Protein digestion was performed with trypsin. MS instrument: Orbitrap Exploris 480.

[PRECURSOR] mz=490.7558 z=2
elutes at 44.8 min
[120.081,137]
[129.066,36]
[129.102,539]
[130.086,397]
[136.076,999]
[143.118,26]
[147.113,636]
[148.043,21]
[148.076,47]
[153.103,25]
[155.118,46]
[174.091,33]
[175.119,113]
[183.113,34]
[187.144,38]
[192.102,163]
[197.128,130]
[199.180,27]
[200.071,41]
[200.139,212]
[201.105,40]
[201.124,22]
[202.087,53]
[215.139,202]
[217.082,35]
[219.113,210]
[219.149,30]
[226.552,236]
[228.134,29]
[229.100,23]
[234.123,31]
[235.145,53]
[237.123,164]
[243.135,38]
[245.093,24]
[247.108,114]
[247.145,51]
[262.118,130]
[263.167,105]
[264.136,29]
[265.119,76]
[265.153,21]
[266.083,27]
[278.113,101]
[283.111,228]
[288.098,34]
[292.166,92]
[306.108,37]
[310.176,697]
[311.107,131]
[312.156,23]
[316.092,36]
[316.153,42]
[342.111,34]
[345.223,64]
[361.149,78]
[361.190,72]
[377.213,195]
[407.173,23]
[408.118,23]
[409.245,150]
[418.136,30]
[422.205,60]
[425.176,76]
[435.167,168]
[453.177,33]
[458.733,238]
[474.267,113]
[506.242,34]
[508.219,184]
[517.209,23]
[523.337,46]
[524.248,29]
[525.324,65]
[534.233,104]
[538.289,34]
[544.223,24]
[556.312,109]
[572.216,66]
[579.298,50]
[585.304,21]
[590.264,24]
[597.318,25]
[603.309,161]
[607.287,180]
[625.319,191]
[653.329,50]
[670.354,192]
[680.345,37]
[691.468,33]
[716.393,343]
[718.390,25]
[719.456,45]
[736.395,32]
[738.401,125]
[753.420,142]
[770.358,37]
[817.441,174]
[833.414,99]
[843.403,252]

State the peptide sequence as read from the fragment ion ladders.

The precursor appears at m/z 490.7558 with charge 2+; its neutral mass is 979.497 Da.

y ladder, read from the C-terminal end, beginning with water plus a proton (19.018):
y1 175.119: +156.101 = R
y3 345.223: +170.104 = a mass that would fit A + V, or G + L/I
y4 474.267: +129.044 = E
y5 603.309: +129.042 = E
y6 716.393: +113.084 = L/I
y7 817.441: +101.048 = T
From the final y ion to the whole peptide (MH+): 163.06 = Y

Putting the steps together: YTLEE[gap 170.104]R. This is not a full sequence. L is written for L/I.

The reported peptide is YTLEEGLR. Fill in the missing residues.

170.104 = GL (calculated 170.106)
Calculated mass 979.497 Da; observed 979.497 Da.

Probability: 99%
Peaks accounted for:
  136.076 Imm-Y
  175.119 y1
  237.123 a2
  247.108 b2-H2O
  265.119 b2
  345.223 y3
  474.267 y4
  585.304 y5-H2O
  603.309 y5
  716.393 y6
  817.441 y7
Probably co-isolated: M[Oxidation]YNFVYK [z=2] - y1 147.113, y2 310.176, b2 311.107, y3 409.245, y4 556.312, b4 572.216, y5 670.354, y6 833.414